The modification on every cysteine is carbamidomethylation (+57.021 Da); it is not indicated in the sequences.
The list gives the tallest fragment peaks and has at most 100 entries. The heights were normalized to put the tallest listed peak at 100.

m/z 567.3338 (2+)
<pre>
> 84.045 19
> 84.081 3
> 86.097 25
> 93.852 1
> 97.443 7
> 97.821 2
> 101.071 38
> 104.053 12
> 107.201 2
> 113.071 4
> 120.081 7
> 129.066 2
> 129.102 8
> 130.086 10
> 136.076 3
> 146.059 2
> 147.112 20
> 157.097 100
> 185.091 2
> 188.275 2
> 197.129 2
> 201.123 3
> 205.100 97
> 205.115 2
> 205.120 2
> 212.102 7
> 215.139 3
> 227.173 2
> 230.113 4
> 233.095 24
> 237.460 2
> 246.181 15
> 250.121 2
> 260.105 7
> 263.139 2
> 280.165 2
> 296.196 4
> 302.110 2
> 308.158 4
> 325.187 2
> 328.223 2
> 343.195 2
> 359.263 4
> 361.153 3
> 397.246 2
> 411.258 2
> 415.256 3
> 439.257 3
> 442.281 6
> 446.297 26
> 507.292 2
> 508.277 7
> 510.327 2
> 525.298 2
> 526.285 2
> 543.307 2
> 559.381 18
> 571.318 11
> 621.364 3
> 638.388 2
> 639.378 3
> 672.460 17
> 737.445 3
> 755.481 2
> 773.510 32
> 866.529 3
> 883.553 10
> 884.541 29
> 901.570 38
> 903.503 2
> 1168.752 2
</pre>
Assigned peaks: 147.112 = y1 +K, 246.181 = y2 +V, 359.263 = y3 +L, 446.297 = y4 +S, 559.381 = y5 +L, 672.460 = y6 +L, 773.510 = y7 +T, 901.570 = y8 +Q, 233.095 = b2 +TM, 361.153 = b3 +Q, 129.102 = y1-H2O, 130.086 = y1-NH3, 328.223 = y6-NH3(2+), 883.553 = y8-H2O, 884.541 = y8-NH3, 442.281 = y8-H2O(2+), 205.100 = a2, 197.129 = TL-H2O internal, 201.123 = LS internal, 212.102 = QT-H2O internal, 215.139 = TL internal, 227.173 = LL internal, 230.113 = QT internal, 260.105 = MQ internal, 325.187 = QTL-H2O internal, 343.195 = QTL internal, 415.256 = TLLS internal, 84.045 = Q-NH3 immonium, 84.081 = K-NH3 immonium, 86.097 = L/I immonium, 101.071 = Q immonium, 104.053 = M immonium
Sequences that fit:
1) TMQTLLSLVK (0.99)
Modified residues: none
Molecular formula: C50H92N12O15S
Calculated mass: 1132.6526 Da
Matched intensity: 70%
Bonds covered: 8 of 9
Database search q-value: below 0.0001
Protein's organism: Mus musculus
Residues the ladder does not order: T1-M2

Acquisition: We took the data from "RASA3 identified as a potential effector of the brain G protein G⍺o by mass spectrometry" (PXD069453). Source species: Mus musculus. Experimental condition: material: whole brain lysate immunoprecipitate; treatment: control IgG IP; extract: gel plug in-gel tryptic digest. Proteins were proteolysed with trypsin. Tandem mass spectra were obtained on Q Exactive Plus by means of HCD fragmentation.